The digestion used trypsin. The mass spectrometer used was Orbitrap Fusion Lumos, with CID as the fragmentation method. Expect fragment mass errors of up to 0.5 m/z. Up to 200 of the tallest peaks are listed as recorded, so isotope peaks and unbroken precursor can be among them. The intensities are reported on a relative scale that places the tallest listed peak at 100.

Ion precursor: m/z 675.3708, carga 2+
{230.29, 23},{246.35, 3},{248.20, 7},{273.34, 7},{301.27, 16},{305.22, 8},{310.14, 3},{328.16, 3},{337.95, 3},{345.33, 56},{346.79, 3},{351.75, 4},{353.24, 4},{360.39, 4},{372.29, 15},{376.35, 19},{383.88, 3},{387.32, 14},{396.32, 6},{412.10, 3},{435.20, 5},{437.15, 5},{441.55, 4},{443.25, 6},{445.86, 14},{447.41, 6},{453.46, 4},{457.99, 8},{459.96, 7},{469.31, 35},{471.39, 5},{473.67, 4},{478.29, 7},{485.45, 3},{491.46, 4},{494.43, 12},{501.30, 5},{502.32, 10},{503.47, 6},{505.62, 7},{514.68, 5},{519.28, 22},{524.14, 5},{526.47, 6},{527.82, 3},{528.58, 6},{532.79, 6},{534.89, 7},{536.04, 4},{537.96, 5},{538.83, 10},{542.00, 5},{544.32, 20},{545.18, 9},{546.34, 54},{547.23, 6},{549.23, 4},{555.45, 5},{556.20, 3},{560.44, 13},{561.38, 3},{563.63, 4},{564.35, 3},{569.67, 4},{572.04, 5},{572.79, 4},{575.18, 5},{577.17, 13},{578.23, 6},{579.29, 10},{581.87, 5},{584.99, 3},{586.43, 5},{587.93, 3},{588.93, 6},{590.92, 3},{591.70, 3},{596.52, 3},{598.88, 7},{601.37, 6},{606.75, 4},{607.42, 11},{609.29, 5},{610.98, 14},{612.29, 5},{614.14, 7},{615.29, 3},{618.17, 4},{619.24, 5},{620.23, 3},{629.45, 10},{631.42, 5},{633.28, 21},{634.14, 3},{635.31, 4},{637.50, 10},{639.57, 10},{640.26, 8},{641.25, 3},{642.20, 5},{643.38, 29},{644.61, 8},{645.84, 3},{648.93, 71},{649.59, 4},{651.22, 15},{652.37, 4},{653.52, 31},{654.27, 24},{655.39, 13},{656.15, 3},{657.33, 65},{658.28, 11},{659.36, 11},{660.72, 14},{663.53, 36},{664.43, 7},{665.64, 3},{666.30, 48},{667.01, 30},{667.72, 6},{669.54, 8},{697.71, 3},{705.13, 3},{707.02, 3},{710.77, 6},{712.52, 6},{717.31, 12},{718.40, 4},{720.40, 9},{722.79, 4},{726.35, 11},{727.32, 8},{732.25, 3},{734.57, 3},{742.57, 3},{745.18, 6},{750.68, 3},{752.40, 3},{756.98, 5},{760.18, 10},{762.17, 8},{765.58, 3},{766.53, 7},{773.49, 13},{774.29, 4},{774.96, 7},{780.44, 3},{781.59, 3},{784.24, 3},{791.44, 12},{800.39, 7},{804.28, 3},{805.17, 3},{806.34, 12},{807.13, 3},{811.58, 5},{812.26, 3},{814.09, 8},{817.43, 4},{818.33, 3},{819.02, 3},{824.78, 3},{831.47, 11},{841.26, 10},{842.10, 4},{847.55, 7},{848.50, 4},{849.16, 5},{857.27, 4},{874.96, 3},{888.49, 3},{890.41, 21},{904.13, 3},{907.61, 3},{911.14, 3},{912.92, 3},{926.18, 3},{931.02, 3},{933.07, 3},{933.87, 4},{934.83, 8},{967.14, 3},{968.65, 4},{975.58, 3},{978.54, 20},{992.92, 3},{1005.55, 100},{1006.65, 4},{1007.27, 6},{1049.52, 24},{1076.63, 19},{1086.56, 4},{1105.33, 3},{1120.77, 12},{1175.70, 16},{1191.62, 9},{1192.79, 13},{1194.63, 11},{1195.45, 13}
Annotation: {"301.27": "b1", "345.33": "y3", "372.29": "b2", "501.30": "b3-18", "519.28": "b3", "633.28": "b4", "634.14": "b4+i", "666.30": "prec-18^2", "717.31": "y7", "718.40": "y7+i", "720.40": "b5", "773.49": "b6-18", "791.44": "b6", "831.47": "y8", "890.41": "b7", "978.54": "y9", "1005.55": "b8", "1006.65": "b8+i", "1049.52": "y10", "1076.63": "b9", "1175.70": "b10"}
Best match: (+229.16)-AAFNSAVDAVR
Probability correct: 0.99
Modifications: a TMT 6/10/11-plex tag on the N-terminus
Chemical formula: C56[13C]4H97N16[15N]O18
Bond coverage: 10 of 10
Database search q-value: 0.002
Precursor neutral mass: 1348.727 Da